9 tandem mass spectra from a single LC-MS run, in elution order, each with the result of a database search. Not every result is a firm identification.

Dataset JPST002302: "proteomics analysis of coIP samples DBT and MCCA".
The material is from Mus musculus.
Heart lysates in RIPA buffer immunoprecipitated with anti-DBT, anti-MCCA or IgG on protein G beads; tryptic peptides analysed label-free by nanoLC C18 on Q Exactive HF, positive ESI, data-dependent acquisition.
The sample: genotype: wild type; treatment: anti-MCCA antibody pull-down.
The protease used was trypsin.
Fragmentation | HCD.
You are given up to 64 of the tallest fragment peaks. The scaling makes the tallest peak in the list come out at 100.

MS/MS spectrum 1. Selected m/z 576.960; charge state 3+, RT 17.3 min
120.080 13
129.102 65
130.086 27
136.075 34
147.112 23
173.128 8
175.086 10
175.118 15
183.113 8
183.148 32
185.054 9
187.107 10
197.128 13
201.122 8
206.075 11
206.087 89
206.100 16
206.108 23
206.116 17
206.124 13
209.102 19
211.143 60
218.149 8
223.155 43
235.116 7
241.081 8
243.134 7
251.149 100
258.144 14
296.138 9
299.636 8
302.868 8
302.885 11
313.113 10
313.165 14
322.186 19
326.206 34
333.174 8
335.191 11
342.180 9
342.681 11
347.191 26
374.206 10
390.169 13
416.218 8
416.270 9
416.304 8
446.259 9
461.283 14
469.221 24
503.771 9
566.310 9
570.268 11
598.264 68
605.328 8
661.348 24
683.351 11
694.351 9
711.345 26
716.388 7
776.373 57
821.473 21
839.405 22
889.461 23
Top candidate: AHIM[Oxidation]EIQLN[Deamidated]GGTVAEK at M+1 (probable, 90%)
PTMs: oxidation on M4 and deamidation on N9
Formula: C73H122N20O26S
Bond coverage: 11 of 15
Protein's organism: Mus musculus
Observed mass: 1727.858 Da (M+1 peak)
Peak annotations: y1 at 147.11 | y3 at 347.19 | y4 at 446.26 | y7 at 661.35 | y8 at 776.37 | y9 at 889.46 | b2 at 209.10 | b3 at 322.19 | b4 at 469.22 | b4++ at 235.12 | b5 at 598.26 | b5++ at 299.64 | b6 at 711.35 | b7 at 839.41 | y1-H2O at 129.10 | y1-NH3 at 130.09 | y2-H2O at 258.14 | a5 at 570.27 | a6 at 683.35 | IM[Oxidation]E internal at 390.17

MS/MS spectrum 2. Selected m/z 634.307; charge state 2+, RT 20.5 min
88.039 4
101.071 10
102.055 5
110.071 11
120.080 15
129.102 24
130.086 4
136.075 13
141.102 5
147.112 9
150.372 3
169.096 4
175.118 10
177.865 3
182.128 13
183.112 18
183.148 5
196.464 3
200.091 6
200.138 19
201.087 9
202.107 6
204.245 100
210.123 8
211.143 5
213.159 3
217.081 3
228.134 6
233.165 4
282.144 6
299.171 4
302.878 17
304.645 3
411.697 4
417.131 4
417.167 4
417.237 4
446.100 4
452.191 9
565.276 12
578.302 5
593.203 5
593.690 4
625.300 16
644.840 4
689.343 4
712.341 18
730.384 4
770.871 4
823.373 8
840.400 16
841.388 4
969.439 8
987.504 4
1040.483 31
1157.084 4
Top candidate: QVAEQFLNM[Dioxidation]R (probable, 90%)
PTMs: dioxidation on M9
Formula: C53H86N16O18S
Bond coverage: 7 of 9
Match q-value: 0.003
Protein's organism: Mus musculus
Observed mass: 1266.599 Da
Peak annotations: y1 at 175.12 | y3 at 452.19 | y4 at 565.28 | y5 at 712.34 | y6 at 840.40 | y7 at 969.44 | y8 at 1040.48 | b2 at 228.13 | b3 at 299.17 | y6-NH3 at 823.37 | b2-H2O at 210.12 | b3-NH3 at 282.14 | a1 at 101.07 | a2 at 200.14 | precursor-H2O++ at 625.30 | immonium E at 102.06 | immonium F at 120.08

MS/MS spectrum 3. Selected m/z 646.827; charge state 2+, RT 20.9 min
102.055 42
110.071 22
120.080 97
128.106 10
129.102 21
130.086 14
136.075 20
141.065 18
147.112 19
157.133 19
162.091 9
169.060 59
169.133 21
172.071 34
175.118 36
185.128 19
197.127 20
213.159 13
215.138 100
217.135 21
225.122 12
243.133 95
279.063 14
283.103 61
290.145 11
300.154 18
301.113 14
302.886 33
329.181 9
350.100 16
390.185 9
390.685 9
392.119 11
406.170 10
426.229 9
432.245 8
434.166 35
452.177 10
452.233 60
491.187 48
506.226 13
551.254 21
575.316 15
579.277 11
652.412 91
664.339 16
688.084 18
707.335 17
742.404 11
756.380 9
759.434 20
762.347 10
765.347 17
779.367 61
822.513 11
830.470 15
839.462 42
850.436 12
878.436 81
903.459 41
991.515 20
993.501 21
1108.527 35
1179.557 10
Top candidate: LADM[Dioxidation]ALALESAR (possible, 40%)
Observed mass: 1291.639 Da
Peak annotations: y1 at 175.12 | y5 at 575.32 | y7 at 759.43 | y8 at 830.47 | y9 at 993.50 | y10 at 1108.53 | y11 at 1179.56 | b2 at 185.13 | b3 at 300.15 | y7-NH3 at 742.40 | a2 at 157.13 | immonium E at 102.06

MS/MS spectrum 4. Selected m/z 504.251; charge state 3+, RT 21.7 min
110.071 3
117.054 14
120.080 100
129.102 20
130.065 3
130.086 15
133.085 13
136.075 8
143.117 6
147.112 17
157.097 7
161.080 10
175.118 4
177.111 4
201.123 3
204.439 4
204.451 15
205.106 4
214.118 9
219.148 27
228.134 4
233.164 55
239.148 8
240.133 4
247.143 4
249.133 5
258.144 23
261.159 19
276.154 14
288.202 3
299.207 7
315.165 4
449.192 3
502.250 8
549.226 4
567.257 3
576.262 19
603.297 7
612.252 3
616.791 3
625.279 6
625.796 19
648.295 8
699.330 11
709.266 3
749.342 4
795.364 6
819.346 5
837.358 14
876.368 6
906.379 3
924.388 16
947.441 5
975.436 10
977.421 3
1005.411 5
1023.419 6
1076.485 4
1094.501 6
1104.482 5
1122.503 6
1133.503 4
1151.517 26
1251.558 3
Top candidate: IFVGGLSPDTPEEK, carrying a sodium ion in place of a proton (+21.982 Da) at an undetermined site (probable, 90%)
Protein's organism: Mus musculus
Observed mass: 1509.731 Da
Peak annotations: y1 at 147.11 | y2 at 276.15 | y4 at 502.25 | y5 at 603.30 | y7 at 837.36 | y8 at 924.39 | y10 at 1094.50 | y11 at 1151.52 | y11++ at 576.26 | y12++ at 625.80 | y13++ at 699.33 | b2 at 261.16 | y1-H2O at 129.10 | y1-NH3 at 130.09 | y2-H2O at 258.14 | y7-H2O at 819.35 | y8-H2O at 906.38 | y10-H2O at 1076.49 | y11-H2O at 1133.50 | y11-H2O++ at 567.26 | y12-H2O++ at 616.79 | a2 at 233.16 | VG internal at 157.10 | LS internal at 201.12 | VGG internal at 214.12 | FV-CO internal at 219.15 | GGL internal at 228.13 | FV internal at 247.14 | GGLS internal at 315.17 | immonium F at 120.08

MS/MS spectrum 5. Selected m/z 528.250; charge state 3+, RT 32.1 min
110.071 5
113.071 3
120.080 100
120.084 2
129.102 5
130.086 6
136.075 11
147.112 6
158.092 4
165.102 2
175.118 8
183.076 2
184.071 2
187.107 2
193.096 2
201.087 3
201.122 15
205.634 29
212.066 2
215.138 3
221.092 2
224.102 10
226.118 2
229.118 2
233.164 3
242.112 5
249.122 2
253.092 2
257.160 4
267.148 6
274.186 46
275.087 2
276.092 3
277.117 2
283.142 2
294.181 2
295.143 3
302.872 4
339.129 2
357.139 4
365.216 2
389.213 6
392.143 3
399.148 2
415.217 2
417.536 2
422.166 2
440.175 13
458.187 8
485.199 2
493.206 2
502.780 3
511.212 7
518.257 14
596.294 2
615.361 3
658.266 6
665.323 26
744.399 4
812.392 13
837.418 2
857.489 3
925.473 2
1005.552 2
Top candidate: [Acetyl]-AQDTAELFFEDVR (probable, 85%)
PTMs: acetylation on the N-terminus
Formula: C70H103N17O25
Bond coverage: 10 of 12
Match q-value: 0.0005
Protein's organism: Mus musculus
Observed mass: 1581.728 Da
Peak annotations: y1 at 175.12 | y2 at 274.19 | y3 at 389.21 | y4 at 518.26 | y5 at 665.32 | y6 at 812.39 | y7 at 925.47 | b2 at 242.11 | b3 at 357.14 | b4 at 458.19 | b6 at 658.27 | y1-NH3 at 158.09 | y2-NH3 at 257.16 | b2-H2O at 224.10 | b3-H2O at 339.13 | b4-H2O at 440.18 | b5-H2O at 511.21 | AE-H2O internal at 183.08 | AE internal at 201.09 | FE-CO internal at 249.12 | FF-CO internal at 267.15 | FE internal at 277.12 | FF internal at 295.14 | FED internal at 392.14 | TAEL internal at 415.22 | immonium F at 120.08

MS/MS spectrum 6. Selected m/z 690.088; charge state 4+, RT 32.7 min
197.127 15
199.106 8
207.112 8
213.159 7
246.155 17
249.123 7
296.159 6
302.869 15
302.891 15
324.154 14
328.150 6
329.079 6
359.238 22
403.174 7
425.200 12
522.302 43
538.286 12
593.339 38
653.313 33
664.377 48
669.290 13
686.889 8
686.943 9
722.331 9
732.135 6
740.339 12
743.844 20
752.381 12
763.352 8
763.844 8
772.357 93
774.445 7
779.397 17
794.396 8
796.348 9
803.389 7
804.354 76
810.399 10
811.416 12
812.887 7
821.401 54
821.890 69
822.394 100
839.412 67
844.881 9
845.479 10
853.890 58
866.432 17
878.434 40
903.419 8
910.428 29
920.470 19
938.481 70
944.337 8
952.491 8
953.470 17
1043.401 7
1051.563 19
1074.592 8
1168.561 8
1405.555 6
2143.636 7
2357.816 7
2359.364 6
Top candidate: not identified
Observed mass: 2756.323 Da

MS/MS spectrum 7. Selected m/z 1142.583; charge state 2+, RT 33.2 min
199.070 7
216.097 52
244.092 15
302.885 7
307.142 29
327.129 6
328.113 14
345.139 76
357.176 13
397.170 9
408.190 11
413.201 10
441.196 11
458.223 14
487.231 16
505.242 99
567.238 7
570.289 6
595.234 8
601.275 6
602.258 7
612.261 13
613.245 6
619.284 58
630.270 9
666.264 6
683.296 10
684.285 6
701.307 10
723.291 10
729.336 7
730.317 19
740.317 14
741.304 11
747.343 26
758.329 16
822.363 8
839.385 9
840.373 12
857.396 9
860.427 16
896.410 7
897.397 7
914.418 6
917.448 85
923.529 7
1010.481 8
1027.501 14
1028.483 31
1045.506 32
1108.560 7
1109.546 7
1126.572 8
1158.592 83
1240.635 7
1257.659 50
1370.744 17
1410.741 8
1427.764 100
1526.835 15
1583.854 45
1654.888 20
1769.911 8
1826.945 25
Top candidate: unidentified
Observed mass: 2283.151 Da

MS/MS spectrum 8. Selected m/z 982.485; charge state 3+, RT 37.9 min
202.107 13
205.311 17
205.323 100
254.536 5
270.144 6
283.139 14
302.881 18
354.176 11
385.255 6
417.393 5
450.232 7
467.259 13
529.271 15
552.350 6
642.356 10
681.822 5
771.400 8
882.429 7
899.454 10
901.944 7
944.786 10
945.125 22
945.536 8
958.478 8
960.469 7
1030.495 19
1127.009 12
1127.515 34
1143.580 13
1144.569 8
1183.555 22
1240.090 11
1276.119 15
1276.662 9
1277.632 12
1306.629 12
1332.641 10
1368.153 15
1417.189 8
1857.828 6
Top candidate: LPANALLGEENKGFYYLMQELPQER plus a sodium ion in place of a proton (+21.982 Da), site not determined (probable, 90%)
Protein's organism: Mus musculus
Observed mass: 2944.433 Da
Peak annotations: y4 at 529.27 | y5 at 642.36 | y6 at 771.40 | y7 at 899.45 | y7++ at 450.23 | y8 at 1030.50 | y9 at 1143.58 | y18++ at 1127.01 | y19++ at 1183.56 | y20++ at 1240.09 | y22++ at 1332.64 | y23++ at 1368.15 | y24+++ at 944.79 | b5 at 467.26 | b16++ at 901.94 | b17++ at 958.48 | y7-NH3 at 882.43 | PAN internal at 283.14 | PANA internal at 354.18 | y24+++ iso1 at 945.13

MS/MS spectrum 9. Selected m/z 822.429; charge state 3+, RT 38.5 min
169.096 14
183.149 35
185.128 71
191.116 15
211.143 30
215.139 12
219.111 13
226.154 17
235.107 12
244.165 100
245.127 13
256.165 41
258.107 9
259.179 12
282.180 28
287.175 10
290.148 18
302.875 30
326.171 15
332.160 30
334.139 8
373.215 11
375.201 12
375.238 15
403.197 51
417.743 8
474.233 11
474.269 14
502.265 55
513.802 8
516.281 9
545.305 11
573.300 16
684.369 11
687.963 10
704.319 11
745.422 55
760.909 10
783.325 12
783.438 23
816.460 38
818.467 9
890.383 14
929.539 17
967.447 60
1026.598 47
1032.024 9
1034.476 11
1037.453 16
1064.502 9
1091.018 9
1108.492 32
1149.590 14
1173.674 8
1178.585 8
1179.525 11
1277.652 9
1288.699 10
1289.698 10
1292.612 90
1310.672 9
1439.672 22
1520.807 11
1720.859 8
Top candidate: IAAFADAAVDPIDFPLAPAYAVPK plus a sodium ion in place of a proton (+21.982 Da), site not determined (probable, 90%)
Protein's organism: Mus musculus
Observed mass: 2464.265 Da
Peak annotations: y2 at 244.17 | y7 at 745.42 | y7++ at 373.22 | y8 at 816.46 | y9 at 929.54 | y10 at 1026.60 | y10++ at 513.80 | y11 at 1173.67 | y12 at 1310.67 | y14 at 1520.81 | y14++ at 760.91 | y20++ at 1032.02 | b2 at 185.13 | b3 at 256.17 | b5 at 474.27 | b13 at 1292.61 | b14 at 1439.67 | b17 at 1720.86 | y2-H2O at 226.15 | AP internal at 169.10 | PI-CO internal at 183.15 | AF-CO internal at 191.12 | PI internal at 211.14 | AF internal at 219.11 | AY internal at 235.11 | FP internal at 245.13 | ADA internal at 258.11 | PLA internal at 282.18 | AAF internal at 290.15 | DPI internal at 326.17 | PAY internal at 332.16 | FAD internal at 334.14 | APAY internal at 403.20 | PAYAV internal at 502.27